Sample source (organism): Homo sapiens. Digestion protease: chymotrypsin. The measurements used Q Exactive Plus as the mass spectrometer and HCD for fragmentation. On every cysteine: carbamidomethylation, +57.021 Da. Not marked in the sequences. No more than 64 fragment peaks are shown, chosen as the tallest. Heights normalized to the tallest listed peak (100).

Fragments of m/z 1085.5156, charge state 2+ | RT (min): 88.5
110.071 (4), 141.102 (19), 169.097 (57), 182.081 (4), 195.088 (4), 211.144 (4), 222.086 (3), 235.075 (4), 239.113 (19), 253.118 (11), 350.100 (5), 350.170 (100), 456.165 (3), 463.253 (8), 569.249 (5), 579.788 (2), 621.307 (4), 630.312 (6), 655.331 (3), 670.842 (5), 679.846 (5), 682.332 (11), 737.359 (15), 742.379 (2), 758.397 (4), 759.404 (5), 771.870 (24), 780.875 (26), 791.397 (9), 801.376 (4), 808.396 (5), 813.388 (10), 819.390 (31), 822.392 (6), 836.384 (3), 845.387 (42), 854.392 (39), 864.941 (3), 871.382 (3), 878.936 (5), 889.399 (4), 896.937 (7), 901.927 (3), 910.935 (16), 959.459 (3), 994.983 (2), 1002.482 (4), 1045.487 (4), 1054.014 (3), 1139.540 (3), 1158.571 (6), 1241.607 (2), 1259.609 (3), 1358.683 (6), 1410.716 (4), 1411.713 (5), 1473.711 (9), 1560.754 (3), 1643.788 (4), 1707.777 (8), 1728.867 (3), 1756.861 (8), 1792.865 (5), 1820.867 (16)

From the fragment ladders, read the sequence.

The precursor at m/z 1085.5156 with charge 2+ has a neutral mass of 2169.017 Da.

Here is the y series, read from the C-terminus and starting from water plus a proton (19.018):
y1 182.081: +163.063 = Y
y2 253.118: +71.037 = A
y3 350.170: +97.052 = P
y4 463.253: +113.083 = L/I
Going from the last y ion to the whole peptide (MH+): 1706.77 = a gap (residues unknown)

b series | from N-terminus | start H+ (1.007):
b2 239.113: +238.106 = possibly H + T (order not shown)
b4 456.165: +217.052 = possibly C(+57.02) + G (order not shown)
b5 569.249: +113.084 = L/I
b6 682.332: +113.083 = L/I
b7 819.390: +137.058 = H
b9 1045.487: +226.097 = possibly E + P (order not shown)
b10 1158.571: +113.084 = L/I
b11 1259.609: +101.038 = T
b12 1358.683: +99.074 = V
b13 1473.711: +115.028 = D
b14 1560.754: +87.043 = S
b15 1707.777: +147.023 = M(+15.99)
b16 1820.867: +113.090 = L/I
Spacing between the final b ion and MH+ minus water: 331.15 = a gap (residues unknown)

The steps fix <238.106><217.052>LLH<226.097>LTVDSM[Oxidation]LPAY, where a mass stands for residues that they leave open. Read L as L or I.

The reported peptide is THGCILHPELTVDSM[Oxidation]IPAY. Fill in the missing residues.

The gap of 238.106 is TH, calculated 238.107.
The gap of 217.052 is GC[Carbamidomethyl], calculated 217.052.
The gap of 226.097 is PE, calculated 226.095.
Its calculated mass is 2169.023 Da, and the precursor gives 2169.017.

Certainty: very high
Ions assigned: 182.081 = y1+ | 253.118 = y2+ | 350.170 = y3+ | 463.253 = y4+ | 239.113 = b2+ | 456.165 = b4+ | 569.249 = b5+ | 682.332 = b6+ | 819.390 = b7+ | 1045.487 = b9+ | 1158.571 = b10+ | 579.788 = b10++ | 1259.609 = b11+ | 630.312 = b11++ | 1358.683 = b12+ | 679.846 = b12++ | 1473.711 = b13+ | 737.359 = b13++ | 1560.754 = b14+ | 780.875 = b14++ | 1707.777 = b15+ | 854.392 = b15++ | 1820.867 = b16+ | 910.935 = b16++ | 959.459 = b17++ | 994.983 = b18++ | 801.376 = b7-H2O+ | 1241.607 = b11-H2O+ | 621.307 = b11-H2O++ | 670.842 = b12-H2O++ | 771.870 = b14-H2O++ | 1643.788 = b15-CH4SO+ | 845.387 = b15-H2O++ | 1756.861 = b16-CH4SO+ | 901.927 = b16-H2O++ | 791.397 = a7+ | 1792.865 = a16+ | 141.102 = internal PA-CO | 169.097 = internal PA | 195.088 = internal HG | 211.144 = internal IP | 235.075 = internal SM[Oxidation] | 350.100 = internal DSM[Oxidation] | 655.331 = internal PELTVD | 110.071 = Imm-H